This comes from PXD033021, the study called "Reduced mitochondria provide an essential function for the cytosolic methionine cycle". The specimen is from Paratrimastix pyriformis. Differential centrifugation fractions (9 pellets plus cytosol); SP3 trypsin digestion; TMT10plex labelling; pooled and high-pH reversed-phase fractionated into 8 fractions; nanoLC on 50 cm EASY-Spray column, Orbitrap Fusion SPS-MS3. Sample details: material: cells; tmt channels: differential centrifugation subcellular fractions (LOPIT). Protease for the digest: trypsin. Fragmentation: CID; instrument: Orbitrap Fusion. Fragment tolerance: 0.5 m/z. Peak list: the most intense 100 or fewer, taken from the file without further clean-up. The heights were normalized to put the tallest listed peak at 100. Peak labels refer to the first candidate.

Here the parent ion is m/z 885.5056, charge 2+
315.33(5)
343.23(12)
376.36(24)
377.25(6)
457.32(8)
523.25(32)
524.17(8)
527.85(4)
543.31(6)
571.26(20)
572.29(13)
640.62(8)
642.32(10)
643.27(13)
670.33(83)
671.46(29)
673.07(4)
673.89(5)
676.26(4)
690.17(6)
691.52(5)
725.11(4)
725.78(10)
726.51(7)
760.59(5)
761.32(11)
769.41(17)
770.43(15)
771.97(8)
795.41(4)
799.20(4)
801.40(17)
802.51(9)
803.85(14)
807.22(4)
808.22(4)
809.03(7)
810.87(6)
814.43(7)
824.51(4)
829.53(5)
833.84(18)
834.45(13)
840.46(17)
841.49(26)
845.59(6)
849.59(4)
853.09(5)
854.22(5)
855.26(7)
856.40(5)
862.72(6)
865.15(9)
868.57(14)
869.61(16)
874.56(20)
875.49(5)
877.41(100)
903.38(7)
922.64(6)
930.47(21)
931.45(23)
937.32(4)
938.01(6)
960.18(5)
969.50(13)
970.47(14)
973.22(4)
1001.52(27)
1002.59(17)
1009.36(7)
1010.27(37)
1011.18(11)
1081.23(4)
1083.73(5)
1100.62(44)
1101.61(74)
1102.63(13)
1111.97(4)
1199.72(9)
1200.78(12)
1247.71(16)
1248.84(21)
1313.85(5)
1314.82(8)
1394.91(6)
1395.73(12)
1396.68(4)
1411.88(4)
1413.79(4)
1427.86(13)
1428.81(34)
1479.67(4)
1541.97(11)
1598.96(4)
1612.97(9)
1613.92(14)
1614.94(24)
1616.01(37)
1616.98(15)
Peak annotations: y1 +K(tmt) 376.36 | y2 +F 523.25 | y4 +VF 769.41 | y5 +A 840.46 | y6 +Q(deam) 969.50 | y7 +M 1100.62 | y8 +V 1199.72 | b1 +(tmt)-I 343.23 | b2 +N 457.32 | b3 +N 571.26 | b5 +VM 801.40 | b6 +Q(deam) 930.47 | b7 +A 1001.52 | b9 +VF 1247.71 | a1 315.33 | a3 543.31 | a4 642.32 | y3 or b4 670.33 | parent-NH3++ 877.41 | y1 isotope 377.25 | y2 isotope 524.17 | b5 isotope 802.51 | b7 isotope 1002.59
Candidates, best first:
* (tmt)-INNVMQ(deam)AVFFK(tmt)	favoured, 75%
* (tmt)-INN(deam)VMQAVFFK(tmt)	outside chance, 20%
Positional isomers that this scan does not fully resolve.
Precursor neutral mass: 1768.997 Da